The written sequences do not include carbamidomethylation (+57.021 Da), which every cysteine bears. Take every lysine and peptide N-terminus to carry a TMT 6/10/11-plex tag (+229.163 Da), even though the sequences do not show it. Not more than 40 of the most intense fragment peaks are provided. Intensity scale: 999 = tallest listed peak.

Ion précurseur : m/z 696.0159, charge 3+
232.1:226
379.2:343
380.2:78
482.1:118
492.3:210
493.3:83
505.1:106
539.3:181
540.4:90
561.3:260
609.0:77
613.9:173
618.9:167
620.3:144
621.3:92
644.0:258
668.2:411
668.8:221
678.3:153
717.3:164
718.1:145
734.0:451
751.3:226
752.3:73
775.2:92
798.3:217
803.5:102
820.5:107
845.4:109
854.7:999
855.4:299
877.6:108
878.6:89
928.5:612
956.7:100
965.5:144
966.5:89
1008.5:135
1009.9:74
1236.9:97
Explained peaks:
- y2, 232.1
- y3, 379.2
- y4, 492.3
- y5, 620.3
- y6, 751.3
- y8, 965.5
- b6, 820.5
- b8, 1008.5
- b8²⁺, 505.1
- b9²⁺, 561.3
- b10²⁺, 618.9
- b11²⁺, 668.2
- b12²⁺, 734.0
- b14²⁺, 854.7
- b16²⁺, 956.7
- b14-H2O²⁺, 845.4
- y14²⁺ or b13²⁺, 798.3
- y3 13C, 380.2
- y4 13C, 493.3
- y6 13C, 752.3
- y8 13C, 966.5
Proposed peptide: GGFDDVGMLDVMQIFGR, 99%
Modified residues: only the fixed ones; Error: +1.6 ppm; Matched intensity: 60%; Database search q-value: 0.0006; From protein: DExH-box ATP-dependent RNA helicase DExH14 (PAPYR_865, A0ABQ8UVX9); Location: 853-869; Measured neutral mass: 2085.026 Da; Peptide ends: one end was not made by the enzyme

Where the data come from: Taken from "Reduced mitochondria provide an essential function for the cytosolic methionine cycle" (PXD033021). Source organism: Paratrimastix pyriformis. Experimental condition: material: cells; tmt channels: differential centrifugation subcellular fractions (LOPIT). The protein sample was treated with trypsin for digestion. These are CID spectra acquired on Orbitrap Fusion. Fragments were measured at unit resolution, so match them within 0.5 m/z.